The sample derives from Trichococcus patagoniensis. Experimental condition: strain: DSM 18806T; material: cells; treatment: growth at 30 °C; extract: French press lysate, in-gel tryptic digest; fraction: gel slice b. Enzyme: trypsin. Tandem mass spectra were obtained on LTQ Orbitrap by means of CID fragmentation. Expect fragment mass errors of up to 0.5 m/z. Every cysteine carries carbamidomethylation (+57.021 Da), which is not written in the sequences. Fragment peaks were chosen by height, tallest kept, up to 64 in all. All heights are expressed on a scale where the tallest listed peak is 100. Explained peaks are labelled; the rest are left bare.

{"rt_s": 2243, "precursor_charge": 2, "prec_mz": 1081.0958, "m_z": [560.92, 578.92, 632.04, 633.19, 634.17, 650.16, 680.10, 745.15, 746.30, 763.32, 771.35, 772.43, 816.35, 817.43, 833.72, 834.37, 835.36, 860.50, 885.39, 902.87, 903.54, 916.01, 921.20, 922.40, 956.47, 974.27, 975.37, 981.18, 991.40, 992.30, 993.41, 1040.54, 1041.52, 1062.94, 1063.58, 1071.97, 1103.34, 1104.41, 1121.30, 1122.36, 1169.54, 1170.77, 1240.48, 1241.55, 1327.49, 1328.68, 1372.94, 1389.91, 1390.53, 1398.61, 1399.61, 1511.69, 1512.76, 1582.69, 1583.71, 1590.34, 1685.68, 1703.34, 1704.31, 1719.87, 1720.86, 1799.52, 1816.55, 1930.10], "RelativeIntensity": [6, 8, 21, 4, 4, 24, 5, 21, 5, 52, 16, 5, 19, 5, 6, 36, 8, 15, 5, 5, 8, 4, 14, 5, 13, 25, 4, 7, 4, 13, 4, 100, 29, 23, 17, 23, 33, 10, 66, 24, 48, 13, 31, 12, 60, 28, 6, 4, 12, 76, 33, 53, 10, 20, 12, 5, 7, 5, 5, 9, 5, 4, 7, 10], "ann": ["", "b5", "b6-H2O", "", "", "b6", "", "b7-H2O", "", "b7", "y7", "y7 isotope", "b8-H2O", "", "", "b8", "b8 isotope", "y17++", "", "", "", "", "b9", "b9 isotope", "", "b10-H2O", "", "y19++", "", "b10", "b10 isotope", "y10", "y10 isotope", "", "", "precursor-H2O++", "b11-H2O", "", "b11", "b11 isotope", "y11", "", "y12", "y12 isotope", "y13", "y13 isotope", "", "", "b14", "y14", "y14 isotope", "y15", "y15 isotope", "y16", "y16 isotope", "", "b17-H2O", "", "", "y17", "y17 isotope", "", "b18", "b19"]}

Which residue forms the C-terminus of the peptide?
R, arginine.

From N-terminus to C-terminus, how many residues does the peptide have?
21 residues long.

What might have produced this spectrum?
1. EAIQHAIASAEPGDTVILLGR (prob. 90%)

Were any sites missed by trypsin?
None were missed.

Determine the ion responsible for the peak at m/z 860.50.
At m/z 860.50 the ion is y17++, which denotes the last 17 residues (HAIASAEPGDTVILLGR), charge 2+.

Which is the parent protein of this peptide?
UDP-N-acetylmuramyl-tripeptide synthetase (murE, A0A2T5IMI4), residues 444 to 464.

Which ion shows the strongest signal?
That peak, m/z 1040.54, is y10: the last 10 residues (PGDTVILLGR), charge 1+.